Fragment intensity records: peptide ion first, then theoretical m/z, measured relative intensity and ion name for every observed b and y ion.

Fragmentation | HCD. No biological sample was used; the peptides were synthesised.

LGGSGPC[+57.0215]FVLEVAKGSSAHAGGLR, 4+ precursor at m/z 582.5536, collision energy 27
- 171.113/27% <b2>
- 175.119/2% <y1>
- 228.134/16% <b3>
- 305.675/6% <y6++>
- 315.166/9% <b4>
- 341.193/1% <y7++>
- 347.525/1% <y11+++>
- 371.204/2% <y12+++>
- 372.188/6% <b5>
- 402.246/10% <y4>
- 404.227/3% <y13+++>
- 428.225/2% <y9++>
- 447.241/3% <y14+++>
- 456.736/15% <y10++>
- 473.283/15% <y5>
- 484.935/7% <y15+++>
- 517.958/8% <y16+++>
- 520.783/13% <y11++>
- 556.302/16% <y12++>
- 566.981/8% <y17+++>
- 605.836/15% <y13++>
- 610.342/6% <y6>
- 618.977/2% <b19+++>
- 620.325/10% <y18+++>
- 629.271/1% <b7>
- 652.676/100% <y19+++>
- 670.357/20% <y14++>
- 671.683/90% <y20+++>
- 681.379/2% <y7>
- 700.693/30% <y21+++>
- 708.371/5% <b14++>
- 719.701/34% <y22+++>
- 726.900/40% <y15++>
- 738.708/72% <y23+++>
- 768.411/3% <y8>
- 776.340/2% <b8>
- 776.434/27% <y16++>
- 849.968/20% <y17++>
- 855.443/2% <y9>
- 875.408/3% <b9>
- 912.465/8% <y10>
- 929.983/9% <y18++>
- 978.510/10% <y19++>
- 1007.020/4% <y20++>
- 1040.560/1% <y11>

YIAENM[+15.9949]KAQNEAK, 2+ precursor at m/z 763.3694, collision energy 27
- 147.113/9% <y1>
- 218.150/17% <y2>
- 277.155/32% <b2>
- 347.193/5% <y3>
- 348.192/11% <b3>
- 461.235/14% <y4>
- 477.234/8% <b4>
- 525.256/6% <y9++>
- 589.294/13% <y5>
- 589.777/10% <y10++>
- 590.277/9% <b10++>
- 625.296/100% <y11++>
- 660.331/23% <y6>
- 681.838/13% <y12++>
- 866.408/8% <b7>
- 937.445/6% <b8>
- 1049.504/21% <y9>
- 1065.503/6% <b9>
- 1179.546/9% <b10>
- 1249.584/49% <y11>

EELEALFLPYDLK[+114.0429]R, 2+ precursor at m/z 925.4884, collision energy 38
- 175.119/16% <y1>
- 259.092/26% <b2>
- 372.177/13% <b3>
- 417.257/4% <y2>
- 501.219/4% <b4>
- 530.341/32% <y3>
- 572.256/8% <b5>
- 645.368/5% <y4>
- 685.340/3% <b6>
- 808.431/4% <y5>
- 905.484/100% <y6>
- 1018.568/37% <y7>
- 1165.636/49% <y8>
- 1278.720/19% <y9>
- 1349.758/14% <y10>
- 1478.800/3% <y11>

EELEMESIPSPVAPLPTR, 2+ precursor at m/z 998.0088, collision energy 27
- 259.092/4% <b2>
- 372.177/3% <b3>
- 373.219/4% <y3>
- 501.219/5% <b4>
- 583.356/5% <y5>
- 632.260/4% <b5>
- 654.393/4% <y6>
- 761.302/2% <b6>
- 848.334/3% <b7>
- 850.515/4% <y8>
- 937.547/3% <y9>
- 961.418/3% <b8>
- 1034.599/100% <y10>
- 1147.683/5% <y11>
- 1234.715/9% <y12>
- 1363.758/7% <y13>
- 1494.798/5% <y14>

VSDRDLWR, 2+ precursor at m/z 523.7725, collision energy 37
- 175.119/100% <y1>
- 187.108/12% <b2>
- 287.135/1% <b5++>
- 302.135/1% <b3>
- 343.677/4% <b6++>
- 361.198/16% <y2>
- 373.209/87% <y5++>
- 430.722/11% <y6++>
- 436.717/2% <b7++>
- 458.236/12% <b4>
- 474.282/64% <y3>
- 573.263/69% <b5>
- 589.309/31% <y4>
- 686.347/38% <b6>
- 872.426/23% <b7>

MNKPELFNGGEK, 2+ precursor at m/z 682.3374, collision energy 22
- 147.113/2% <y1>
- 246.091/15% <b2>
- 374.186/18% <b3>
- 495.748/2% <y9++>
- 504.241/3% <y5>
- 559.796/29% <y10++>
- 600.281/2% <b5>
- 616.817/11% <y11++>
- 651.310/4% <y6>
- 713.365/2% <b6>
- 764.394/3% <y7>
- 860.433/1% <b7>
- 893.436/2% <y8>
- 974.476/2% <b8>
- 990.489/100% <y9>
- 1118.584/6% <y10>
- 1217.562/2% <b11>
- 1232.627/2% <y11>

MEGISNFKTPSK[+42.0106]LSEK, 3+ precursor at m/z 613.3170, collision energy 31
- 147.113/11% <y1>
- 261.090/30% <b2>
- 318.112/15% <b3>
- 363.187/10% <y3>
- 415.735/9% <y7++>
- 431.196/1% <b4>
- 466.258/1% <y8++>
- 476.271/7% <y4>
- 504.745/1% <b9++>
- 530.306/3% <y9++>
- 603.840/6% <y10++>
- 646.377/4% <y5>
- 660.862/6% <y11++>
- 704.378/41% <y12++>
- 733.409/6% <y6>
- 760.920/7% <y13++>
- 789.430/100% <y14++>
- 830.462/47% <y7>
- 853.952/50% <y15++>
- 931.509/35% <y8>
- 1059.604/13% <y9>
- 1206.673/6% <y10>
- 1407.748/2% <y12>

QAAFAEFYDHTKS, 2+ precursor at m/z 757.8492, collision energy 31
- 106.050/3% <y1>
- 136.074/7% <Y immonium>
- 200.103/100% <b2>
- 234.145/27% <y2>
- 271.140/85% <b3>
- 335.193/24% <y3>
- 418.208/27% <b4>
- 472.251/49% <y4>
- 489.246/6% <b5>
- 513.730/4% <y8++>
- 549.249/12% <y9++>
- 587.278/32% <y5>
- 618.288/9% <b6>
- 622.783/10% <y10++>
- 658.301/45% <y11++>
- 693.820/5% <y12++>
- 750.342/33% <y6>
- 897.410/65% <y7>
- 1026.453/66% <y8>
- 1043.447/4% <b9>
- 1097.490/77% <y9>
- 1244.558/41% <y10>
- 1281.553/4% <b11>
- 1315.595/50% <y11>
- 1386.632/8% <y12>

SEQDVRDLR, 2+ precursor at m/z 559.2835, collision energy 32
- 175.119/8% <y1>
- 217.082/5% <b2>
- 288.203/100% <y2>
- 329.703/22% <y5++>
- 403.230/3% <y3>
- 451.246/7% <y7++>
- 460.167/3% <b4>
- 715.337/3% <b6>
- 830.364/86% <b7>
- 943.448/5% <b8>

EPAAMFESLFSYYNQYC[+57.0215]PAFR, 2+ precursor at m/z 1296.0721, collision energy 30
- 175.119/18% <y1>
- 298.140/5% <b3>
- 322.187/14% <y2>
- 369.177/21% <b4>
- 490.277/100% <y4>
- 500.217/23% <b5>
- 647.286/34% <b6>
- 650.308/54% <y5>
- 776.328/14% <b7>
- 813.371/39% <y6>
- 863.360/7% <b8>
- 941.430/27% <y7>
- 976.444/5% <b9>
- 1055.473/50% <y8>
- 1218.536/50% <y9>
- 1381.599/46% <y10>
- 1468.631/59% <y11>
- 1615.700/50% <y12>
- 1728.784/12% <y13>
- 1815.816/20% <y14>

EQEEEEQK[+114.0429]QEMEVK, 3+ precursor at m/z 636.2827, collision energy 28
- 147.113/34% <y1>
- 246.181/49% <y2>
- 258.108/30% <b2>
- 375.224/24% <y3>
- 382.186/3% <y6++>
- 387.151/13% <b3>
- 503.255/66% <y7++>
- 506.264/48% <y4>
- 516.194/5% <b4>
- 567.285/22% <y8++>
- 572.741/2% <b8++>
- 631.806/24% <y9++>
- 635.307/81% <y5>
- 645.236/7% <b5>
- 696.327/42% <y10++>
- 760.849/47% <y11++>
- 763.365/100% <y6>
- 774.279/4% <b6>
- 825.370/90% <y12++>
- 880.868/10% <b13++>
- 889.399/4% <y13++>
- 902.337/4% <b7>
- 1005.503/28% <y7>
- 1133.562/7% <y8>
- 1144.475/3% <b8>
- 1262.604/3% <y9>
- 1391.647/2% <y10>

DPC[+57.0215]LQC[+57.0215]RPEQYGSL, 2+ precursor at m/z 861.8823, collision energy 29
- 132.102/20% <y1>
- 213.087/24% <b2>
- 219.134/37% <y2>
- 276.155/8% <y3>
- 373.118/100% <b3>
- 439.219/14% <y4>
- 486.202/37% <b4>
- 567.277/8% <y5>
- 578.747/6% <b9++>
- 614.260/25% <b5>
- 642.777/47% <b10++>
- 724.308/20% <b11++>
- 752.819/18% <b12++>
- 793.373/18% <y7>
- 930.392/35% <b7>
- 949.474/24% <y8>
- 1109.504/47% <y9>
- 1156.487/24% <b9>
- 1237.563/59% <y10>
- 1284.546/29% <b10>
- 1350.647/25% <y11>
- 1447.609/8% <b11>